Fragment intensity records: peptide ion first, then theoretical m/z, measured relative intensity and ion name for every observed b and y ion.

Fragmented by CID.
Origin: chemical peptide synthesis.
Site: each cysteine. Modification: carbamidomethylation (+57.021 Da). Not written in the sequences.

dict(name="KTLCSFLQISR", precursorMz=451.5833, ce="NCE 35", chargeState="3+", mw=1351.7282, peak_list=[
    (172.121, 0.1, "b3++"),
    (175.119, 3.7, "y1+"),
    (188.121, 2.7, "y3++"),
    (230.150, 1.1, "b2+"),
    (252.136, 13.6, "b4++"),
    (252.150, 13.6, "y4++"),
    (262.151, 30.7, "y2+"),
    (295.652, 0.6, "b5++"),
    (308.692, 20.1, "y5++"),
    (343.234, 3.9, "b3+"),
    (369.186, 14.5, "b6++"),
    (375.235, 73.1, "y3+"),
    (382.227, 3.1, "y6++"),
    (425.728, 68.3, "b7++"),
    (425.743, 68.3, "y7++"),
    (489.758, 43.3, "b8++"),
    (503.265, 100.0, "b4+"),
    (503.294, 100.0, "y4+"),
    (505.758, 5.5, "y8++"),
    (546.299, 19.5, "b9++"),
    (562.300, 1.9, "y9++"),
    (590.297, 18.6, "b5+"),
    (612.824, 1.7, "y10++"),
    (616.378, 26.8, "y5+"),
    (737.365, 34.3, "b6+"),
    (763.446, 1.3, "y6+"),
    (850.449, 18.7, "b7+"),
    (850.478, 18.7, "y7+"),
    (978.508, 4.5, "b8+"),
    (1010.509, 0.1, "y8+")
])

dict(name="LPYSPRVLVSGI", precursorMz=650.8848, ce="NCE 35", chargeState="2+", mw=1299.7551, peak_list=[
    (189.123, 1.3, "y2+"),
    (211.144, 4.0, "b2+"),
    (276.155, 10.2, "y3+"),
    (372.242, 0.1, "y7++"),
    (374.207, 6.5, "b3+"),
    (375.224, 7.3, "y4+"),
    (407.235, 2.9, "b7++"),
    (420.769, 2.6, "y8++"),
    (461.239, 10.4, "b4+"),
    (463.777, 3.6, "b8++"),
    (488.308, 1.5, "y5+"),
    (513.311, 10.5, "b9++"),
    (545.816, 8.0, "y10++"),
    (556.827, 12.3, "b10++"),
    (585.338, 17.5, "b11++"),
    (587.376, 1.1, "y6+"),
    (594.343, 100.0, "y11++"),
    (714.393, 1.7, "b6+"),
    (743.477, 1.2, "y7+"),
    (813.462, 6.4, "b7+"),
    (840.530, 32.1, "y8+"),
    (926.546, 14.6, "b8+"),
    (927.562, 35.2, "y9+"),
    (1025.614, 32.7, "b9+"),
    (1090.625, 29.0, "y10+"),
    (1112.646, 5.9, "b10+"),
    (1169.668, 4.1, "b11+"),
    (1187.678, 4.2, "y11+")
])

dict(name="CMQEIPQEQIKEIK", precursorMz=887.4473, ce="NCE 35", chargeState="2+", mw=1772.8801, peak_list=[
    (260.197, 0.9, "y2+"),
    (292.078, 1.4, "b2+"),
    (389.239, 2.0, "y3+"),
    (420.137, 6.6, "b3+"),
    (444.263, 0.1, "y7++"),
    (508.293, 0.3, "y8++"),
    (517.334, 3.0, "y4+"),
    (549.180, 14.9, "b4+"),
    (556.819, 0.9, "y9++"),
    (613.361, 0.7, "y10++"),
    (630.419, 2.1, "y5+"),
    (662.264, 9.6, "b5+"),
    (693.331, 0.3, "b11++"),
    (741.912, 4.9, "y12++"),
    (757.853, 2.9, "b12++"),
    (758.477, 2.9, "y6+"),
    (759.316, 1.4, "b6+"),
    (807.432, 1.6, "y13++"),
    (814.395, 1.3, "b13++"),
    (887.375, 0.1, "b7+"),
    (887.520, 0.1, "y7+"),
    (1015.578, 1.6, "y8+"),
    (1016.418, 1.3, "b8+"),
    (1112.631, 100.0, "y9+"),
    (1144.476, 1.3, "b9+"),
    (1225.715, 10.6, "y10+"),
    (1257.560, 2.4, "b10+"),
    (1354.758, 4.5, "y11+"),
    (1385.655, 0.7, "b11+"),
    (1482.816, 1.6, "y12+"),
    (1514.698, 3.6, "b12+"),
    (1613.857, 0.1, "y13+"),
    (1627.782, 2.9, "b13+")
])

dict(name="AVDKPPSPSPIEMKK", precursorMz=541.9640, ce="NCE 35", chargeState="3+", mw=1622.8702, peak_list=[
    (171.113, 4.1, "b2+"),
    (256.147, 0.1, "b5++"),
    (268.149, 0.2, "y4++"),
    (275.208, 0.2, "y2+"),
    (286.140, 1.5, "b3+"),
    (304.674, 0.8, "b6++"),
    (348.190, 0.7, "b7++"),
    (373.217, 12.8, "y6++"),
    (396.716, 1.9, "b8++"),
    (406.248, 1.5, "y3+"),
    (414.235, 1.1, "b4+"),
    (440.232, 2.7, "b9++"),
    (465.260, 11.8, "y8++"),
    (488.759, 0.7, "b10++"),
    (508.776, 0.8, "y9++"),
    (511.287, 1.1, "b5+"),
    (535.291, 2.6, "y4+"),
    (545.301, 0.1, "b11++"),
    (557.302, 0.5, "y10++"),
    (605.829, 21.1, "y11++"),
    (608.340, 0.3, "b6+"),
    (609.822, 0.3, "b12++"),
    (648.375, 2.8, "y5+"),
    (669.876, 11.2, "y12++"),
    (675.342, 0.4, "b13++"),
    (695.372, 9.6, "b7+"),
    (727.390, 100.0, "y13++"),
    (739.390, 1.5, "b14++"),
    (745.428, 16.8, "y6+"),
    (776.924, 2.3, "y14++"),
    (792.425, 0.3, "b8+"),
    (832.460, 2.6, "y7+"),
    (879.457, 5.3, "b9+"),
    (929.512, 3.0, "y8+"),
    (976.510, 0.1, "b10+"),
    (1016.544, 0.2, "y9+"),
    (1089.594, 0.1, "b11+"),
    (1113.597, 0.4, "y10+"),
    (1210.650, 0.6, "y11+"),
    (1218.636, 0.1, "b12+"),
    (1349.677, 0.1, "b13+")
])

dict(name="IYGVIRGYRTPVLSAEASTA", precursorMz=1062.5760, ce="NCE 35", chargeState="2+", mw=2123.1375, peak_list=[
    (334.176, 2.4, "b3+"),
    (349.172, 0.3, "y4+"),
    (433.245, 2.8, "b4+"),
    (478.214, 1.0, "y5+"),
    (546.329, 1.8, "b5+"),
    (549.251, 0.6, "y6+"),
    (590.335, 1.5, "b10++"),
    (636.284, 1.7, "y7+"),
    (683.354, 0.7, "y13++"),
    (688.396, 4.8, "b12++"),
    (702.430, 13.0, "b6+"),
    (711.865, 0.8, "y14++"),
    (744.938, 7.7, "b13++"),
    (749.368, 1.5, "y8+"),
    (759.451, 3.0, "b7+"),
    (788.454, 7.1, "b14++"),
    (789.915, 2.8, "y15++"),
    (823.972, 7.9, "b15++"),
    (846.457, 2.5, "y16++"),
    (848.436, 0.4, "y9+"),
    (888.494, 100.0, "b16++"),
    (922.515, 5.4, "b8+"),
    (924.012, 7.9, "b17++"),
    (924.502, 14.5, "y18++"),
    (945.489, 6.3, "y10+"),
    (967.528, 5.8, "b18++"),
    (1006.034, 6.7, "y19++"),
    (1018.052, 9.3, "b19++"),
    (1046.536, 3.0, "y11+"),
    (1078.616, 6.2, "b9+"),
    (1179.663, 1.6, "b10+"),
    (1202.638, 4.3, "y12+"),
    (1276.716, 0.9, "b11+"),
    (1365.701, 4.6, "y13+"),
    (1375.784, 1.1, "b12+"),
    (1422.722, 22.7, "y14+"),
    (1488.869, 0.5, "b13+"),
    (1575.901, 0.3, "b14+"),
    (1578.823, 0.5, "y15+"),
    (1646.938, 0.2, "b15+"),
    (1691.907, 0.3, "y16+"),
    (1775.980, 0.3, "b16+"),
    (1847.997, 0.2, "y18+")
])

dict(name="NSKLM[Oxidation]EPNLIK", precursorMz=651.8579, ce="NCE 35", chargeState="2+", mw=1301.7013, peak_list=[
    (202.082, 1.6, "b2+"),
    (260.197, 9.6, "y2+"),
    (330.177, 12.5, "b3+"),
    (357.213, 1.4, "y6++"),
    (373.281, 5.4, "y3+"),
    (443.261, 26.3, "b4+"),
    (465.721, 3.3, "b8++"),
    (487.273, 2.9, "y8++"),
    (487.324, 2.9, "y4+"),
    (522.263, 24.5, "b9++"),
    (551.320, 93.2, "y9++"),
    (578.805, 3.3, "b10++"),
    (584.377, 79.2, "y5+"),
    (590.297, 13.4, "b5+"),
    (594.836, 38.2, "y10++"),
    (713.419, 24.3, "y6+"),
    (719.339, 36.8, "b6+"),
    (816.392, 1.4, "b7+"),
    (860.455, 73.4, "y7+"),
    (930.435, 6.9, "b8+"),
    (973.539, 100.0, "y8+"),
    (1043.519, 23.9, "b9+"),
    (1101.634, 7.0, "y9+"),
    (1156.603, 28.6, "b10+"),
    (1188.666, 0.4, "y10+")
])

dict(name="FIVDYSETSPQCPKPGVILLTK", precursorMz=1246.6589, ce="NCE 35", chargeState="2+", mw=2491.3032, peak_list=[
    (361.245, 0.8, "y3+"),
    (474.329, 6.3, "y4+"),
    (475.255, 2.7, "b4+"),
    (587.413, 3.6, "y5+"),
    (613.370, 0.9, "y11++"),
    (638.318, 2.6, "b5+"),
    (677.400, 1.4, "y12++"),
    (686.481, 0.6, "y6+"),
    (725.350, 3.2, "b6+"),
    (725.926, 5.5, "y13++"),
    (743.503, 1.5, "y7+"),
    (769.442, 2.1, "y14++"),
    (819.966, 4.9, "y15++"),
    (826.885, 1.7, "b14++"),
    (840.555, 28.7, "y8+"),
    (854.393, 3.5, "b7+"),
    (875.411, 1.0, "b15++"),
    (884.487, 3.9, "y16++"),
    (903.922, 0.2, "b16++"),
    (928.003, 5.2, "y17++"),
    (953.456, 1.6, "b17++"),
    (955.441, 5.1, "b8+"),
    (968.650, 2.2, "y9+"),
    (1009.535, 46.8, "y18++"),
    (1009.998, 46.8, "b18++"),
    (1042.473, 5.8, "b9+"),
    (1065.703, 31.8, "y10+"),
    (1067.048, 19.7, "y19++"),
    (1123.082, 1.0, "b20++"),
    (1139.526, 0.9, "b10+"),
    (1173.606, 2.9, "b21++"),
    (1225.734, 16.4, "y11+"),
    (1267.584, 1.6, "b11+"),
    (1353.792, 1.8, "y12+"),
    (1427.615, 6.9, "b12+"),
    (1450.845, 100.0, "y13+"),
    (1524.667, 0.2, "b13+"),
    (1537.877, 30.4, "y14+"),
    (1638.925, 22.6, "y15+"),
    (1652.762, 3.8, "b14+"),
    (1767.967, 6.6, "y16+"),
    (1806.837, 0.6, "b16+"),
    (1854.999, 8.4, "y17+"),
    (1905.905, 3.9, "b17+")
])

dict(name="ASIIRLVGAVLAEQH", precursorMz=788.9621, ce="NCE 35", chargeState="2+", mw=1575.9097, peak_list=[
    (272.160, 0.5, "b3+"),
    (284.135, 6.3, "y2+"),
    (377.253, 1.2, "b7++"),
    (384.206, 0.8, "y7++"),
    (385.245, 1.0, "b4+"),
    (405.763, 0.9, "b8++"),
    (413.178, 11.2, "y3+"),
    (441.282, 3.0, "b9++"),
    (462.251, 1.8, "y9++"),
    (484.215, 22.6, "y4+"),
    (490.816, 5.4, "b10++"),
    (541.346, 13.8, "b5+"),
    (547.358, 6.9, "b11++"),
    (582.877, 4.2, "b12++"),
    (597.299, 39.2, "y5+"),
    (647.398, 5.2, "b13++"),
    (653.385, 15.6, "y12++"),
    (654.430, 15.2, "b6+"),
    (696.367, 18.1, "y6+"),
    (709.928, 5.1, "y13++"),
    (711.427, 7.2, "b14++"),
    (753.444, 51.5, "y14++"),
    (753.498, 51.5, "b7+"),
    (767.405, 23.7, "y7+"),
    (810.520, 11.1, "b8+"),
    (824.426, 36.6, "y8+"),
    (881.557, 30.6, "b9+"),
    (923.495, 9.2, "y9+"),
    (980.625, 73.3, "b10+"),
    (1036.579, 6.0, "y10+"),
    (1093.709, 66.4, "b11+"),
    (1164.746, 48.2, "b12+"),
    (1192.680, 4.2, "y11+"),
    (1293.789, 68.0, "b13+"),
    (1305.764, 0.9, "y12+"),
    (1418.848, 0.1, "y13+"),
    (1421.848, 100.0, "b14+")
])

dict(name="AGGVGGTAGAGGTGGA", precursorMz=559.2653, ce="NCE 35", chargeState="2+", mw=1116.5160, peak_list=[
    (186.087, 4.1, "b3+"),
    (204.098, 11.3, "y3+"),
    (285.156, 20.3, "b4+"),
    (305.146, 7.4, "y4+"),
    (342.177, 20.0, "b5+"),
    (362.167, 18.7, "y5+"),
    (399.199, 15.3, "b6+"),
    (419.188, 100.0, "y6+"),
    (490.226, 32.7, "y7+"),
    (500.246, 47.8, "b7+"),
    (547.247, 56.8, "y8+"),
    (571.283, 28.1, "b8+"),
    (618.284, 62.6, "y9+"),
    (628.305, 21.8, "b9+"),
    (699.342, 86.6, "b10+"),
    (719.332, 16.5, "y10+"),
    (756.363, 27.3, "b11+"),
    (776.353, 23.0, "y11+"),
    (813.385, 14.1, "b12+"),
    (833.375, 58.0, "y12+"),
    (914.433, 39.9, "b13+"),
    (932.443, 3.5, "y13+"),
    (971.454, 30.3, "b14+"),
    (989.465, 1.0, "y14+"),
    (1028.476, 7.3, "b15+")
])

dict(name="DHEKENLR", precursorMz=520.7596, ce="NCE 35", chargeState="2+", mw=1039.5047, peak_list=[
    (175.119, 3.0, "y1+"),
    (253.093, 17.2, "b2+"),
    (266.148, 0.4, "y4++"),
    (288.203, 1.2, "y2+"),
    (320.140, 0.4, "b5++"),
    (330.195, 0.3, "y5++"),
    (377.162, 4.2, "b6++"),
    (382.136, 8.6, "b3+"),
    (402.246, 4.9, "y3+"),
    (433.704, 0.7, "b7++"),
    (463.246, 100.0, "y7++"),
    (510.231, 3.1, "b4+"),
    (531.289, 7.8, "y4+"),
    (639.273, 1.3, "b5+"),
    (659.383, 18.7, "y5+"),
    (753.316, 1.1, "b6+"),
    (788.426, 26.7, "y6+"),
    (866.400, 3.0, "b7+")
])

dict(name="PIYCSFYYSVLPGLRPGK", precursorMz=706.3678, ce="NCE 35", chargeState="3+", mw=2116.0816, peak_list=[
    (204.134, 0.1, "y2+"),
    (211.144, 1.5, "b2+"),
    (229.148, 0.2, "y4++"),
    (285.690, 0.1, "y5++"),
    (301.187, 2.4, "y3+"),
    (314.200, 0.3, "y6++"),
    (362.727, 19.9, "y7++"),
    (374.207, 1.7, "b3+"),
    (419.269, 4.4, "y8++"),
    (457.288, 2.6, "y4+"),
    (468.803, 0.8, "y9++"),
    (512.319, 1.3, "y10++"),
    (534.238, 2.6, "b4+"),
    (570.372, 2.6, "y5+"),
    (593.851, 2.5, "y11++"),
    (621.270, 2.0, "b5+"),
    (627.394, 9.3, "y6+"),
    (675.382, 3.5, "y12++"),
    (724.446, 100.0, "y7+"),
    (748.917, 2.1, "y13++"),
    (768.339, 4.3, "b6+"),
    (792.433, 5.9, "y14++"),
    (837.531, 14.7, "y8+"),
    (872.448, 12.0, "y15++"),
    (908.958, 3.3, "b15++"),
    (931.402, 9.3, "b7+"),
    (936.599, 3.1, "y9+"),
    (953.980, 80.9, "y16++"),
    (957.485, 0.4, "b16++"),
    (985.995, 0.6, "b17++"),
    (1010.522, 5.7, "y17++"),
    (1023.631, 2.7, "y10+"),
    (1094.465, 3.5, "b8+"),
    (1181.497, 5.0, "b9+"),
    (1186.694, 0.8, "y11+"),
    (1280.566, 4.3, "b10+"),
    (1349.758, 0.1, "y12+"),
    (1393.650, 3.3, "b11+"),
    (1490.702, 0.1, "b12+"),
    (1496.826, 0.1, "y13+"),
    (1547.724, 0.1, "b13+"),
    (1583.858, 0.1, "y14+"),
    (1660.808, 0.1, "b14+"),
    (1743.889, 0.1, "y15+")
])

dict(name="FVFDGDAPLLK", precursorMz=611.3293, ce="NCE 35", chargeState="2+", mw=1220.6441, peak_list=[
    (247.144, 29.7, "b2+"),
    (260.197, 0.8, "y2+"),
    (271.189, 0.1, "y5++"),
    (328.703, 0.1, "y6++"),
    (357.213, 0.1, "y7++"),
    (373.281, 0.6, "y3+"),
    (394.213, 7.4, "b3+"),
    (414.727, 0.1, "y8++"),
    (470.334, 12.7, "y4+"),
    (488.261, 54.2, "y9++"),
    (509.239, 6.5, "b4+"),
    (537.795, 3.2, "y10++"),
    (541.371, 7.0, "y5+"),
    (566.261, 3.6, "b5+"),
    (656.398, 5.7, "y6+"),
    (681.288, 3.1, "b6+"),
    (713.419, 15.0, "y7+"),
    (752.325, 5.5, "b7+"),
    (828.446, 29.4, "y8+"),
    (849.378, 0.2, "b8+"),
    (962.462, 1.4, "b9+"),
    (975.515, 100.0, "y9+"),
    (1074.583, 0.7, "y10+"),
    (1075.546, 3.9, "b10+")
])